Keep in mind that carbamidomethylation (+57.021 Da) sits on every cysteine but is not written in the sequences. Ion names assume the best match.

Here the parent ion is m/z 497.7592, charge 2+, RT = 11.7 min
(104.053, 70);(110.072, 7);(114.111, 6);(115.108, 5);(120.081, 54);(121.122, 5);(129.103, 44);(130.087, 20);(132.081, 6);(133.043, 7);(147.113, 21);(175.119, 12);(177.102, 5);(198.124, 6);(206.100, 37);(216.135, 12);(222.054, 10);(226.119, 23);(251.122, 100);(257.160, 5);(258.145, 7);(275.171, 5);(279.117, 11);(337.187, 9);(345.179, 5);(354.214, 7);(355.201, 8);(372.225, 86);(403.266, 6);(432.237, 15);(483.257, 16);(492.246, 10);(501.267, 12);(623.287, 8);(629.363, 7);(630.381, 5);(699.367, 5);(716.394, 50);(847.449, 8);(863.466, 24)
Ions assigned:
mz,ion
104.053,Imm-M
120.081,Imm-F
129.103,y1-H2O
130.087,y1-NH3
147.113,y1
198.124,int. PQ-CO
216.135,int. SK
226.119,int. PQ
251.122,a2
257.160,y2-H2O
258.145,y2-NH3
275.171,y2
279.117,b2
345.179,int. SKE
354.214,y3-H2O
355.201,y3-NH3
372.225,y3
432.237,y7(2+)
483.257,y4-H2O
492.246,int. FSKE
501.267,y4
623.287,b5
629.363,y5
699.367,y6-NH3
716.394,y6
863.466,y7
Peptide call: MFSKEPQK, 90%
Molecular formula: C44H71N11O13S | Theoretical neutral mass: 993.4954 Da | Precursor mass error: +8.5 ppm | Matched intensity: 83% | Bond coverage: 7 of 7 | Organism: Homo sapiens

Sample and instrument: Species sampled: Homo sapiens. The sample: material: liver tissue; method: LC-MS/MS, Q Exactive HF. The digesting enzyme was trypsin. Fragmentation: HCD.